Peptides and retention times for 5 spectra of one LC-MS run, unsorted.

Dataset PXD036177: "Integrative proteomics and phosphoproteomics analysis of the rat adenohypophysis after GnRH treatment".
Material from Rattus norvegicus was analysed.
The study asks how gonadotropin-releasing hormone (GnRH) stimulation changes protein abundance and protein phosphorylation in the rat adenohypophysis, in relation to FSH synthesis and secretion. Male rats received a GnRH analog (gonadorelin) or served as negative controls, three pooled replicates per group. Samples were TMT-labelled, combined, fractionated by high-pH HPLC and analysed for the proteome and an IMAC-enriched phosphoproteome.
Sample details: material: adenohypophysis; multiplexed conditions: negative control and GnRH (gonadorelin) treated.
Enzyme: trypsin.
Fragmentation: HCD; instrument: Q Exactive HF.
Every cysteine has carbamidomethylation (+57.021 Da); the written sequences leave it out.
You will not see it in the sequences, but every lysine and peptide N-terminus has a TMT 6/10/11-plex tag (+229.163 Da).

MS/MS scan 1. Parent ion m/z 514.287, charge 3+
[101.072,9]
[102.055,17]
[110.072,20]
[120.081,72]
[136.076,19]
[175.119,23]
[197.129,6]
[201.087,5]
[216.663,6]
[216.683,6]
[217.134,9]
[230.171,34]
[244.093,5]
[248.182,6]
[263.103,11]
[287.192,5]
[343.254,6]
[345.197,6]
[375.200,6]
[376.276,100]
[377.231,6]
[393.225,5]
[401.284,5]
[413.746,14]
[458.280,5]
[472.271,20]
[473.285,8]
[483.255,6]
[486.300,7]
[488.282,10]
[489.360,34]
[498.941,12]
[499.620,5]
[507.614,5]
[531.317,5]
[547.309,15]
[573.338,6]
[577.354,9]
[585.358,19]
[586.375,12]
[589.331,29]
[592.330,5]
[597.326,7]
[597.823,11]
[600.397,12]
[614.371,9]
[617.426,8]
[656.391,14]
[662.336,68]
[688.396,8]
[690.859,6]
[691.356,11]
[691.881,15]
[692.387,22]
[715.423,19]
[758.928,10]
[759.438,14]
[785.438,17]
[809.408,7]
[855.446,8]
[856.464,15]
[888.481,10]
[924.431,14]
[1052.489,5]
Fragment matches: 376.276 = y1, 489.360 = y2, 617.426 = y3, 287.192 = b1, 547.309 = b3, 662.336 = b4, 809.408 = b5, 924.431 = b6, 1052.489 = b7, 600.397 = y3-NH3, 715.423 = y4-NH3, 244.093 = int(DQ), 263.103 = int(DF), 101.072 = imm(Q), 120.081 = imm(F), 136.076 = imm(Y), 230.171 = whole tag
Possible peptides:
1) GPYDFDQIK - 99%
Eluted at 40.4 min

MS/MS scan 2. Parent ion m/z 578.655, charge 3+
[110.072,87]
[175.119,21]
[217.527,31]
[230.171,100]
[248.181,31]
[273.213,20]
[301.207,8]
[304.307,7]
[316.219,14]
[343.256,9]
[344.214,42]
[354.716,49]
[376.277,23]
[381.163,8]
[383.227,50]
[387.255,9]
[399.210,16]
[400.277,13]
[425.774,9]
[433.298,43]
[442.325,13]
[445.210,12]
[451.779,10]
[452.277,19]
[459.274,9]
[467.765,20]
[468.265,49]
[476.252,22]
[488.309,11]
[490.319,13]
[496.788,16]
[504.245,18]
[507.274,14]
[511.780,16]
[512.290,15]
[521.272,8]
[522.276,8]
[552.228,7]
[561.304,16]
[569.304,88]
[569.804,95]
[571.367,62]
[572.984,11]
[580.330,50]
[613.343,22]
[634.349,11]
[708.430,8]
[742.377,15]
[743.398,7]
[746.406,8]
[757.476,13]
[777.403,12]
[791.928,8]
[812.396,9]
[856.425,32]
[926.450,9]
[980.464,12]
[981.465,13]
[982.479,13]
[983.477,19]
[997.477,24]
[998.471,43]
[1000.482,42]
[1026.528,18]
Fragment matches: 175.119 = y1, 399.210 = y3, 512.290 = y4, 613.343 = y5, 742.377 = y6, 856.425 = y7, 1026.528 = y9, 343.256 = b1, 442.325 = b2, 571.367 = b3, 708.430 = b4, 354.716 = b4²⁺, 383.227 = b5²⁺, 496.788 = b7²⁺, 561.304 = b8²⁺, 476.252 = y8-H2O²⁺, 572.984 = precursor-NH3³⁺, 110.072 = imm(H), 230.171 = whole tag
Possible peptides:
1) LVEHGLNETIHSR - 99%
Eluted at 23.1 min

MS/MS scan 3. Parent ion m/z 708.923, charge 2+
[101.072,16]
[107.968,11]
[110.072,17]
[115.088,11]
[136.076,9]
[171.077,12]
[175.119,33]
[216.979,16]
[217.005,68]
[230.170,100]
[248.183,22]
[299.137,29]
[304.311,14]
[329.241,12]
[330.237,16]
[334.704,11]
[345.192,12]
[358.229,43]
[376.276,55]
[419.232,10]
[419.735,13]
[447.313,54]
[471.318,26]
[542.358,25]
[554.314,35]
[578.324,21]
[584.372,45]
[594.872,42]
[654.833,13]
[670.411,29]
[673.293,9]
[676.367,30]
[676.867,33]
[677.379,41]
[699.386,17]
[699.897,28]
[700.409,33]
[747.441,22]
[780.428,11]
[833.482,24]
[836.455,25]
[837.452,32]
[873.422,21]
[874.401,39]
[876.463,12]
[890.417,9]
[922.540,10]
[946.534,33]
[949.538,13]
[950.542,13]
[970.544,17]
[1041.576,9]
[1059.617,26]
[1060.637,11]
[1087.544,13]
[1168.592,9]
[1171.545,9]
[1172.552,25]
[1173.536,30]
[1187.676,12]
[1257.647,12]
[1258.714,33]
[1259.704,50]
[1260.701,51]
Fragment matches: 376.276 = y1, 447.313 = y2, 584.372 = y3, 747.441 = y4, 946.534 = y6, 1059.617 = y7, 358.229 = b1, 471.318 = b2, 542.358 = b3, 670.411 = b4, 833.482 = b5, 970.544 = b6, 1041.576 = b7, 330.237 = a1, 700.409 = precursor-NH3²⁺, 101.072 = imm(Q), 110.072 = imm(H), 136.076 = imm(Y), 230.170 = whole tag
Possible peptides:
1) QLAQYHAK - 99%
Eluted at 19.2 min

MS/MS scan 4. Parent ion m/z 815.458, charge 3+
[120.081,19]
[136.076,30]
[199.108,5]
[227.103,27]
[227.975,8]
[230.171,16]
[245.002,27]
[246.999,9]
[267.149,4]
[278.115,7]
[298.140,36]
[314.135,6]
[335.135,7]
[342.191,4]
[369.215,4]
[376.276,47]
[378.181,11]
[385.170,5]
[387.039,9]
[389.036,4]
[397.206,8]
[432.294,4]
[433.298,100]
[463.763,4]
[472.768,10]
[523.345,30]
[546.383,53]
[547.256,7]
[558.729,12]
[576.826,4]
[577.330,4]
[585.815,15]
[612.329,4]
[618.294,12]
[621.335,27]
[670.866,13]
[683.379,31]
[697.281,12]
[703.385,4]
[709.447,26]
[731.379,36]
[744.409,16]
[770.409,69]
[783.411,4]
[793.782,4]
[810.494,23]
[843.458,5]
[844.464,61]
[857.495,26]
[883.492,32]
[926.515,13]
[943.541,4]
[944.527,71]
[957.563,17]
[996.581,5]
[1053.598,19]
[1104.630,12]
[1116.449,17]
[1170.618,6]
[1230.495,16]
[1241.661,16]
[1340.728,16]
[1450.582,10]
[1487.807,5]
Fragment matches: 376.276 = y1, 433.298 = y2, 546.383 = y3, 709.447 = y4, 810.494 = y5, 957.563 = y6, 1104.630 = y7, 744.409 = b5, 857.495 = b6, 944.527 = b7, 1170.618 = b9, 1241.661 = b10, 1340.728 = b11, 1487.807 = b12, 926.515 = b7-H2O, 199.108 = int(PE-CO), 227.103 = int(PE), 298.140 = int(PEA), 314.135 = int(SPE), 385.170 = int(SPEA), 120.081 = imm(F), 136.076 = imm(Y), 230.171 = whole tag
Possible peptides:
1) LQSGELSPEAVFFTYLGK - 99%
Eluted at 56.6 min

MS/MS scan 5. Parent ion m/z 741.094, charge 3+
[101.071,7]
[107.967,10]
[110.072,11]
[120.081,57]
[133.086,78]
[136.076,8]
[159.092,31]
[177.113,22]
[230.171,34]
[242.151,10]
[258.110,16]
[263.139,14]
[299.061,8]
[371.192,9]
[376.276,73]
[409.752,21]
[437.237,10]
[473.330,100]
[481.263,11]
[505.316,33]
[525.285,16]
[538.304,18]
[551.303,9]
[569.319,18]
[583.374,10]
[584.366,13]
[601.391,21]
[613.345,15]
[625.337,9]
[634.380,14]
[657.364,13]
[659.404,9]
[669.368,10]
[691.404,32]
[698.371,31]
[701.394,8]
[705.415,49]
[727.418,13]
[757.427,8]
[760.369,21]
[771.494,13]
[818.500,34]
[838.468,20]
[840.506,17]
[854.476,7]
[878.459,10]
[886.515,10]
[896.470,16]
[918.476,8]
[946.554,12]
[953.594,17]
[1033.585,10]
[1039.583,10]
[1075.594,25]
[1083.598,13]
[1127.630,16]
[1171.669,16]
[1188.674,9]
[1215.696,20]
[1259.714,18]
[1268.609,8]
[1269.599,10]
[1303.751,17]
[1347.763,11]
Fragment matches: 376.276 = y1, 473.330 = y2, 601.391 = y3, 771.494 = y5, 886.515 = y6, 1033.585 = y7, 634.380 = b4, 705.415 = b5, 818.500 = b6, 946.554 = b7, 1075.594 = b8, 1188.674 = b9, 583.374 = y3-H2O, 584.366 = y3-NH3, 1171.669 = b9-NH3, 242.151 = int(GAL), 371.192 = int(LQE), 101.071 = imm(Q), 120.081 = imm(F), 136.076 = imm(Y), 230.171 = whole tag
Possible peptides:
1) YGALALQEIFDGIQPK - 99%
Eluted at 55.3 min